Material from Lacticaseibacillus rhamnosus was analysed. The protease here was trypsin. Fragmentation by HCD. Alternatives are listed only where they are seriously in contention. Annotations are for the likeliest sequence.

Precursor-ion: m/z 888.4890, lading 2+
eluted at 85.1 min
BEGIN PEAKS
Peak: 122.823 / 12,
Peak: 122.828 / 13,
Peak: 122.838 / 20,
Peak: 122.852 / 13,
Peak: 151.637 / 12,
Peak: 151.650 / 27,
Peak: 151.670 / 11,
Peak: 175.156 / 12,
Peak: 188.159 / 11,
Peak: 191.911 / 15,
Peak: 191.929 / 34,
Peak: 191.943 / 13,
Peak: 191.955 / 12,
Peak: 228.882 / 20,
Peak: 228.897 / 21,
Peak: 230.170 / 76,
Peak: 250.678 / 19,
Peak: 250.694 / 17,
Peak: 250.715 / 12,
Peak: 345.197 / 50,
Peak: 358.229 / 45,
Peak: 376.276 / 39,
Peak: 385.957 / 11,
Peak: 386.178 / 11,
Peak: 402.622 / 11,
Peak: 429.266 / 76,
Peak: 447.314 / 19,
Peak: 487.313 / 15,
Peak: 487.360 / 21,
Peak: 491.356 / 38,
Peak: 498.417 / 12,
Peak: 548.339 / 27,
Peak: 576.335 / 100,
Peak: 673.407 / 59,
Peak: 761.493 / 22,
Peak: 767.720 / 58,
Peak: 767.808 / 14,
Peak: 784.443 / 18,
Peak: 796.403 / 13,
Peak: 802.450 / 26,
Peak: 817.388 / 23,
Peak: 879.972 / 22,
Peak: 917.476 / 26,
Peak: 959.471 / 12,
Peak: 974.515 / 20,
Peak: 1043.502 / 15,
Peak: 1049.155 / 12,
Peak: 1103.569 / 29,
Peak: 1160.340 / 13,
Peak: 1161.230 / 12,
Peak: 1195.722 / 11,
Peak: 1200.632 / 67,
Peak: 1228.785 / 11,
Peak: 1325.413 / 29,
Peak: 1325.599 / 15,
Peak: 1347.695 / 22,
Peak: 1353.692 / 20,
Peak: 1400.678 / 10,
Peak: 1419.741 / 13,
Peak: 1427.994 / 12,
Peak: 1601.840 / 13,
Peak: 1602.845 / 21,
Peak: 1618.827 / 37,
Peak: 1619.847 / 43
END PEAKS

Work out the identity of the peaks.
376.276 y1 +K[TMT6plex] | 447.314 y2 +A | 673.407 y4 +PE | 802.450 y5 +E | 917.476 y6 +D | 1347.695 y10 | 358.229 b1 +[TMT6plex]-Q | 429.266 b2 +A | 576.335 b3 +F | 974.515 b7 | 1400.678 b11 | 784.443 y5-H2O | 548.339 a3 | 879.972 precursor-NH3^2 | 230.170 tag ion

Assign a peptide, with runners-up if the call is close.
[TMT6plex]-QAFPSVDEPEAK[TMT6plex]
Certainty: confident, 99%
Could also be: -

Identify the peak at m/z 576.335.
The annotation at m/z 576.335 is b3, which stands for the first 3 residues (QAF), charge 1+.

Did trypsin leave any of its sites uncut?
The peptide contains none.